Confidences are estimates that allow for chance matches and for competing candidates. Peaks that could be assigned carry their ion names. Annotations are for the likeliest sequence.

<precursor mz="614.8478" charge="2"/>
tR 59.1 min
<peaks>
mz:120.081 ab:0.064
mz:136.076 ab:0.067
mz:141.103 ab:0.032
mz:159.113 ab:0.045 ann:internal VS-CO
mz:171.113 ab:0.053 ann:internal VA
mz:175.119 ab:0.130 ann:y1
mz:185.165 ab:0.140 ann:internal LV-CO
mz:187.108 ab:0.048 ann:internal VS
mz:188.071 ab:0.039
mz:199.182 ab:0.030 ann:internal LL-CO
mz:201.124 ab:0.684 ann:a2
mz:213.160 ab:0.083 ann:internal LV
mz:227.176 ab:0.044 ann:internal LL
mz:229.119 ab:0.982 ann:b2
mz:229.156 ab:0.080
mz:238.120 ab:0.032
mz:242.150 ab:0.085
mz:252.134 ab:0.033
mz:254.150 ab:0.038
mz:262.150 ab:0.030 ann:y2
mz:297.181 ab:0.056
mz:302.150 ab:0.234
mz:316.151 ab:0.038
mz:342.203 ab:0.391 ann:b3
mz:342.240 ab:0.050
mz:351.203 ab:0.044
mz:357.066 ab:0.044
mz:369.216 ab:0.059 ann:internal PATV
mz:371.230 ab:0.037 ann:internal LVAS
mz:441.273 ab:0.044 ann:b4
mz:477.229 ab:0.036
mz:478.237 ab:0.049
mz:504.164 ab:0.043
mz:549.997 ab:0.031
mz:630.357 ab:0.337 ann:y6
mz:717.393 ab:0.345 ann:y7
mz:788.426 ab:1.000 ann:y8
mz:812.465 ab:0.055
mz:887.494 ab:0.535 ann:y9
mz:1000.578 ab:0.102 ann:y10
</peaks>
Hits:
* DLLVASPATVSR, 99%
Modifications: none; Chemical formula: C53H93N15O18; Precursor mass error: -1.0 ppm; Cleavages seen: 7 of 11; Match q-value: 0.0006; Protein: Dynein heavy chain 2 (PTSG_03676, F2U697); Protein positions: 1805-1816; Order not shown by the fragments: D1-L2, P7-V10

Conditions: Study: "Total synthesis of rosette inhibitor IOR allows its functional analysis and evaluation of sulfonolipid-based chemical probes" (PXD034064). Digestion protease: trypsin.